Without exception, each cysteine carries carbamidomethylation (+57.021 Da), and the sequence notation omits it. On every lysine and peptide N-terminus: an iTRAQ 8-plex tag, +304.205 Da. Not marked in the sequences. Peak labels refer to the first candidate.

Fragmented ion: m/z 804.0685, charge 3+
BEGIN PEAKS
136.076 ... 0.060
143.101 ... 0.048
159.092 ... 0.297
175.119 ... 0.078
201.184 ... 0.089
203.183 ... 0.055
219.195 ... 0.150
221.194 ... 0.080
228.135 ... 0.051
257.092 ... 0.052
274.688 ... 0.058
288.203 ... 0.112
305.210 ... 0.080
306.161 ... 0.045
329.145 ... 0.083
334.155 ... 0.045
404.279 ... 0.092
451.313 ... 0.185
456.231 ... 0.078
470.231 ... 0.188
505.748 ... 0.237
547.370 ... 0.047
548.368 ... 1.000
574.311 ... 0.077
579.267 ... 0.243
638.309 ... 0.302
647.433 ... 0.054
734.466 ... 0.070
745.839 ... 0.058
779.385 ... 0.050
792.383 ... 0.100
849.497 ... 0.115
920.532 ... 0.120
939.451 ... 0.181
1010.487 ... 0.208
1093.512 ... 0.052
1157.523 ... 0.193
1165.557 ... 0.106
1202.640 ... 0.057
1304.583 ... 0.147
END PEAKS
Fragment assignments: 159.092 immonium W; 274.688 y2++; 305.210 tag ion; 306.161 internal FW-CO; 334.155 internal FW; 451.313 y1; 548.368 y2; 574.311 b3-CH4SO; 638.309 b3; 647.433 y3; 734.466 y4; 792.383 b5; 849.497 y5; 920.532 y6; 939.451 b6; 1010.487 b7; 1157.523 b8; 1304.583 b9
First choice: M[Oxidation]ADPGFAM[Oxidation]FWADSVPK
Certainty: very high
Also possible: none
Modified residues: oxidation on M1 and oxidation on M8
Calculated mass: 2409.1958 Da
Bond coverage: 12 of 15
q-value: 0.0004
Source protein: Pirin (PTTT1_LOCUS55333, A0A8J9TG91)
Residues: 148-163
Stretches of unproven order: M1-D3, P4-G5

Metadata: Species sampled: Phaeodactylum tricornutum. Sample details: material: cells. Cleavage enzyme: trypsin. Acquisition instrument: LTQ Orbitrap Velos.